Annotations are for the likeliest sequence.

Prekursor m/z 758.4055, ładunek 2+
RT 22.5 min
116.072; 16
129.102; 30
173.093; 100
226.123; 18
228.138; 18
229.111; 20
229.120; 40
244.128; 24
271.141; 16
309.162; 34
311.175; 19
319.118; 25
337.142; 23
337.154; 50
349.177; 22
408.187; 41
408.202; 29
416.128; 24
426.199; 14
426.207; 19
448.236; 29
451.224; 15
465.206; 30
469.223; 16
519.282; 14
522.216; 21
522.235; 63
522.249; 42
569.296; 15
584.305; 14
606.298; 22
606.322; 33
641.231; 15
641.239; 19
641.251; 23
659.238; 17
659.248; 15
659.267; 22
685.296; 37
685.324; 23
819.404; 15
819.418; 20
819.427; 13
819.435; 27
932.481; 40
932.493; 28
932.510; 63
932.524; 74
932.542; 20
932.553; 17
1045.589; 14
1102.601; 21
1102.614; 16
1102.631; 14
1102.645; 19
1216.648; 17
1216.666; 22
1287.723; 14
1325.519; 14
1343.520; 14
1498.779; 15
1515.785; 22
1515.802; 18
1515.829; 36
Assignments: 349.18 y3, 448.24 y4, 519.28 y5, 606.30 y6, 819.42 y8, 932.51 y9, 1045.59 y10, 1102.61 y11, 1216.65 y12, 229.12 b2, 584.31 b6, 1515.80 prec
Proposed sequence: IDANGILNVSAVDKS (confidence 99%)
Elemental formula: C64H110N18O24
Error: +1.6 ppm
Matched intensity: 18%
Backbone bonds with an ion: 10 of 14
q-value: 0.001
Protein: Heat shock cognate 71 kDa protein (HSPA8, P11142)
Residues: 480-494

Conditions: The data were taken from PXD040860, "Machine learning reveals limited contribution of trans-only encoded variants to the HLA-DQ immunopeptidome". The analysed material came from Homo sapiens. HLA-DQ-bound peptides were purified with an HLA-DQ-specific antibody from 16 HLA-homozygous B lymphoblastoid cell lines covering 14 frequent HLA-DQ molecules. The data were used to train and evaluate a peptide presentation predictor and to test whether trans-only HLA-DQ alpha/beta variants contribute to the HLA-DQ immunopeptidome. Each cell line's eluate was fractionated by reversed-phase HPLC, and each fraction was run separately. Recorded for this sample: run type: fraction series; strain: IHW09090; material: HLA-homozygous B lymphoblastoid cells; medium: RPMI with 15% fetal bovine serum and sodium pyruvate; extract: HLA-DQ-bound peptides (SPVL3 antibody affinity eluate); fraction: RP-HPLC fraction 21. Protease digestion: not performed. Analysis was carried out on TripleTOF 5600.